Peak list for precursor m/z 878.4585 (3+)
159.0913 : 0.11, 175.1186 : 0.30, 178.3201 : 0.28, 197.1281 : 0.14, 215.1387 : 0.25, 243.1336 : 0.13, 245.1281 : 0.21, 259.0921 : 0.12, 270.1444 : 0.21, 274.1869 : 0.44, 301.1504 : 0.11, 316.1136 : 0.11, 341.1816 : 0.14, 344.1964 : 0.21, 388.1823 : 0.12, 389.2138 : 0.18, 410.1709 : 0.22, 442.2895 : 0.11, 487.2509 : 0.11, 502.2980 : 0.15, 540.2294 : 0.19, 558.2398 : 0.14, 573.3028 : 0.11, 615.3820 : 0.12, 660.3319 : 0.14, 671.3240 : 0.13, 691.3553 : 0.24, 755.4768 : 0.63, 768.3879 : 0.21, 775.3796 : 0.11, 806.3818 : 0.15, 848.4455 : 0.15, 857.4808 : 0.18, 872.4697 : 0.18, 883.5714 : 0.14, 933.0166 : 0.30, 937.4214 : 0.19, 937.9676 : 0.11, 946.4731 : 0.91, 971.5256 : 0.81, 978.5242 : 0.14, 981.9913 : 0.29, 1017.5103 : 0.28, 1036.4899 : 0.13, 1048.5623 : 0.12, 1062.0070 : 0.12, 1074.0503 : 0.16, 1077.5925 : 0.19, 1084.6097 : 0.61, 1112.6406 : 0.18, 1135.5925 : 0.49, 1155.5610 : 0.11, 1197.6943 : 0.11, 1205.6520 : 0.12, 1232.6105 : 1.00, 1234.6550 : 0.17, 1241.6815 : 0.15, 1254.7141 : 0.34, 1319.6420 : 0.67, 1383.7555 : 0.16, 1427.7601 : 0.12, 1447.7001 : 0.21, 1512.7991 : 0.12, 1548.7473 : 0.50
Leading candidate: VSTAQIAAPFVTQSPVVMDC[Carbamidomethyl]KLDR [fairly high]
PTMs: carbamidomethylation on C20
Theoretical neutral mass: 2632.3353 Da
Error: +7.0 ppm
Cleavages seen: 13 of 23
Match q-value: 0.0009
Observed mass: 2632.354 Da
Annotation:
159.0913 : 0.11 unassigned, 175.1186 : 0.30 y1+, 178.3201 : 0.28 unassigned, 197.1281 : 0.14 unassigned, 215.1387 : 0.25 unassigned, 243.1336 : 0.13 unassigned, 245.1281 : 0.21 unassigned, 259.0921 : 0.12 unassigned, 270.1444 : 0.21 b3-H2O+, 274.1869 : 0.44 unassigned, 301.1504 : 0.11 internal-TAQ, 316.1136 : 0.11 unassigned, 341.1816 : 0.14 b4-H2O+, 344.1964 : 0.21 internal-PFV, 388.1823 : 0.12 internal-STAQ, 389.2138 : 0.18 unassigned, 410.1709 : 0.22 unassigned, 442.2895 : 0.11 unassigned, 487.2509 : 0.11 b5+, 502.2980 : 0.15 unassigned, 540.2294 : 0.19 unassigned, 558.2398 : 0.14 unassigned, 573.3028 : 0.11 internal-PFVTQ, 615.3820 : 0.12 unassigned, 660.3319 : 0.14 internal-PFVTQS, 671.3240 : 0.13 unassigned, 691.3553 : 0.24 y5+, 755.4768 : 0.63 unassigned, 768.3879 : 0.21 unassigned, 775.3796 : 0.11 unassigned, 806.3818 : 0.15 y6+, 848.4455 : 0.15 unassigned, 857.4808 : 0.18 unassigned, 872.4697 : 0.18 unassigned, 883.5714 : 0.14 unassigned, 933.0166 : 0.30 unassigned, 937.4214 : 0.19 y7+, 937.9676 : 0.11 y16-NH3++, 946.4731 : 0.91 y16++, 971.5256 : 0.81 unassigned, 978.5242 : 0.14 unassigned, 981.9913 : 0.29 y17++, 1017.5103 : 0.28 y18++, 1036.4899 : 0.13 y8+, 1048.5623 : 0.12 unassigned, 1062.0070 : 0.12 unassigned, 1074.0503 : 0.16 y19++, 1077.5925 : 0.19 unassigned, 1084.6097 : 0.61 unassigned, 1112.6406 : 0.18 unassigned, 1135.5925 : 0.49 unassigned, 1155.5610 : 0.11 unassigned, 1197.6943 : 0.11 unassigned, 1205.6520 : 0.12 unassigned, 1232.6105 : 1.00 y10+, 1234.6550 : 0.17 unassigned, 1241.6815 : 0.15 unassigned, 1254.7141 : 0.34 unassigned, 1319.6420 : 0.67 y11+, 1383.7555 : 0.16 unassigned, 1427.7601 : 0.12 unassigned, 1447.7001 : 0.21 y12+, 1512.7991 : 0.12 unassigned, 1548.7473 : 0.50 y13+

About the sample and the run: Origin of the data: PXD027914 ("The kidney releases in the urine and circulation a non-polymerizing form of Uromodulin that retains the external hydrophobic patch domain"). Sample conditions: organism: Homo sapiens; method: Orbitrap Fusion Lumos, trypsin digest, EThcD. Cleaved with trypsin. For these spectra the fragmentation method was HCD.